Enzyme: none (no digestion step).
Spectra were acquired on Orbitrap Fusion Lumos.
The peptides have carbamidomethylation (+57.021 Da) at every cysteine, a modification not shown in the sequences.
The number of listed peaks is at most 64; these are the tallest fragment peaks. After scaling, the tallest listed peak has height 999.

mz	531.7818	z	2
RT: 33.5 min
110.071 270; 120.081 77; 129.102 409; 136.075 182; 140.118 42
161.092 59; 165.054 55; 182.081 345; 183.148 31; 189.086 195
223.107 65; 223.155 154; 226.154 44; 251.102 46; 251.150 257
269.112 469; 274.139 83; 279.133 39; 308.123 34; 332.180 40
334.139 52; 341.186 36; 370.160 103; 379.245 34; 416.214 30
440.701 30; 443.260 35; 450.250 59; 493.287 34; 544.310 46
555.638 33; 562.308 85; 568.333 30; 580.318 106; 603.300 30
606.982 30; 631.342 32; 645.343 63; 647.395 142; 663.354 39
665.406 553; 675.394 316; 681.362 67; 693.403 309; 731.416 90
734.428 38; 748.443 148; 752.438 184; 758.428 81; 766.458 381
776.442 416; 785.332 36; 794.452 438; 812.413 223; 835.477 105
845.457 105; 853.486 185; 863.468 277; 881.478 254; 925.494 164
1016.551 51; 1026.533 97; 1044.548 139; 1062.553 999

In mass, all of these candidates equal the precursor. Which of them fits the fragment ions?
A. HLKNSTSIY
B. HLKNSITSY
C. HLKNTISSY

Candidate B, HLKNSITSY. A count of matched b and y ions gives 10 for A, 12 for B and 9 for C.

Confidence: confident, 99%
Annotation:
| m/z | ion |
|---|---|
| 182.081 | y1 |
| 269.112 | y2 |
| 370.160 | y3 |
| 812.413 | y7 |
| 925.494 | y8 |
| 251.150 | b2 |
| 379.245 | b3 |
| 493.287 | b4 |
| 580.318 | b5 |
| 693.403 | b6 |
| 794.452 | b7 |
| 881.478 | b8 |
| 251.102 | y2-H2O |
| 562.308 | b5-H2O |
| 675.394 | b6-H2O |
| 776.442 | b7-H2O |
| 863.468 | b8-H2O |
| 223.155 | a2 |
| 665.406 | a6 |
| 766.458 | a7 |
| 853.486 | a8 |
| 1062.553 | precursor |
| 161.092 | internal TS-CO |
| 189.086 | internal TS |
| 416.214 | internal NSIT |
| 443.260 | internal LKNS |
| 110.071 | imm(H) |
| 136.075 | imm(Y) |